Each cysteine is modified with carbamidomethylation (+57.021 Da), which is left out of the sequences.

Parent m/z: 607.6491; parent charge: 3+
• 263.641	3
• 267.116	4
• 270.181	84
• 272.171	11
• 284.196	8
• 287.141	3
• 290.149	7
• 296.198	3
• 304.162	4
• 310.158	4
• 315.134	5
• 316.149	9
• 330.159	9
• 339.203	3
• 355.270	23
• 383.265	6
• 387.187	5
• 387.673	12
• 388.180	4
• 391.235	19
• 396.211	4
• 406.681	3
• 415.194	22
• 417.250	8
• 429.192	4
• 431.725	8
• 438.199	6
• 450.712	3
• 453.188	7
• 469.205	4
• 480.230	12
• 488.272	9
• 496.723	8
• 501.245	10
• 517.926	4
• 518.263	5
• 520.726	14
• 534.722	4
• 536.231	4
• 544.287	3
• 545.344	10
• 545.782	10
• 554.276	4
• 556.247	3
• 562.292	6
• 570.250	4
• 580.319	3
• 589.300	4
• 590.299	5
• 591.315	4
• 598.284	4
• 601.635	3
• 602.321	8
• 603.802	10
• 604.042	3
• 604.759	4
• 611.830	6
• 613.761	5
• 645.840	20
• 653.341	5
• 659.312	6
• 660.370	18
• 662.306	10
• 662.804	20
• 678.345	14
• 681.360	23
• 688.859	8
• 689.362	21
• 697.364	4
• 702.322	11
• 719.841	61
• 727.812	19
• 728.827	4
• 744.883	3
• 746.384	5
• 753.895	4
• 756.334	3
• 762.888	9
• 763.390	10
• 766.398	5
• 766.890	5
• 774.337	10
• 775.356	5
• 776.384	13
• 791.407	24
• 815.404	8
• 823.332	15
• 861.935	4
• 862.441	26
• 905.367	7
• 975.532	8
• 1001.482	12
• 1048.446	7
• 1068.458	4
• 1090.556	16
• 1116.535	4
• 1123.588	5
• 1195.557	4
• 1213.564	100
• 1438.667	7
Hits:
- VGLLPQPDWHSAEPFK (confidence 99%)
Theoretical neutral mass: 1819.9257 Da
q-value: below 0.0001
Measured neutral mass: 1819.925 Da
Stretches of unproven order: V1-L3, P5-Q6, P7-D8, A12-E13, P14-K16
Peak labels: 270.181 b3, 284.196 internal-GLL, 339.203 internal-LPQ, 355.270 a4, 383.265 b4, 391.235 y3, 438.199 internal-PQPD, 501.245 y8^2+, 517.926 y13^3+, 518.263 y13^3+ iso1, 591.315 y5, 598.284 y10-18^2+, 662.306 y11-18^2+, 662.804 y11-17^2+, 678.345 y6, 719.841 y12^2+, 776.384 y13^2+, 815.404 y7, 1001.482 y8, 1195.557 y10-18, 1213.564 y10, 1438.667 y12

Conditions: Organism(s): Myxococcus xanthus. The sample: material: cells; treatment: biotin 100 µM and cephalexin 35 µg/ml; time: 4 h; medium: 1% CTT liquid medium; extract: streptavidin enrichment of biotinylated proteins, on-bead tryptic digest. Cleavage enzyme: trypsin. Which instrument and fragmentation? Orbitrap Exploris 480 and HCD.